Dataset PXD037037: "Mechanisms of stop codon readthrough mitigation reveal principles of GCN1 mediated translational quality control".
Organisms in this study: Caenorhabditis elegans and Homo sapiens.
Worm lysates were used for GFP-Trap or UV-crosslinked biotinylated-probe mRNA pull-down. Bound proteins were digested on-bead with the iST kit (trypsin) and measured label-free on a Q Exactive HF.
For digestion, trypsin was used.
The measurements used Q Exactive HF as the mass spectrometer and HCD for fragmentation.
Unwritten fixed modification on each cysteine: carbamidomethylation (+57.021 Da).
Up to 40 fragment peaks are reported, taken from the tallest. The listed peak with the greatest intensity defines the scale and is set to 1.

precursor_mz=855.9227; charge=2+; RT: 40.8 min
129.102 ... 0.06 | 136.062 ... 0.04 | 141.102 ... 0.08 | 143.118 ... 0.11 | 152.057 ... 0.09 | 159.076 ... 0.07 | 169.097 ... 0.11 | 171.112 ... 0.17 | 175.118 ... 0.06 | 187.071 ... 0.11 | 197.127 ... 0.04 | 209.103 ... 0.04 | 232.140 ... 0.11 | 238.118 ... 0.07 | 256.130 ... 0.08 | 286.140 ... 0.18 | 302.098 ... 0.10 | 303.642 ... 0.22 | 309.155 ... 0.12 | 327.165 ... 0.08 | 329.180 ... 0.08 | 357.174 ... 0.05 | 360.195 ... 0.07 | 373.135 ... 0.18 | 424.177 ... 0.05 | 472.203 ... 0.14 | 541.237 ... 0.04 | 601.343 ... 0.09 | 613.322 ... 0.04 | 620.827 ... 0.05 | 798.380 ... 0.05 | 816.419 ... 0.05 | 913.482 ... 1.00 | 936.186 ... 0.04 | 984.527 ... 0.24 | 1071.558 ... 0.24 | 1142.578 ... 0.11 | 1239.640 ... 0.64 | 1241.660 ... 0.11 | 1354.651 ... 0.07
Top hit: VADADPASAPSQGALQGR, firm
Mods: none | Chemical formula: C70H115N23O27 | Mass error: -1.4 ppm | Matched intensity: 81% | Cleavages seen: 13 of 17 | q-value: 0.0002 | Protein match: Ras-related protein Rab-34, isoform NARR (RAB34, P0DI83) | Protein's organism: Homo sapiens | Measured neutral mass: 1709.831 Da | Order not fixed by the main ion series: V1-A2, S11-Q12, G13-L15
What each peak is:
* 175.118 = y1
* 232.140 = y2
* 360.195 = y3
* 601.343 = y6
* 816.419 = y8
* 913.482 = y9
* 984.527 = y10
* 1071.558 = y11
* 1142.578 = y12
* 1239.640 = y13
* 1354.651 = y14
* 171.112 = b2
* 286.140 = b3
* 357.174 = b4
* 472.203 = b5
* 143.118 = a2
* 329.180 = a4
* 141.102 = internal PA-CO
* 159.076 = internal AS
* 169.097 = internal PA
* 187.071 = internal AD
* 238.118 = internal PAS-H2O
* 256.130 = internal PAS
* 302.098 = internal DAD
* 327.165 = internal PASA
* 373.135 = internal ADAD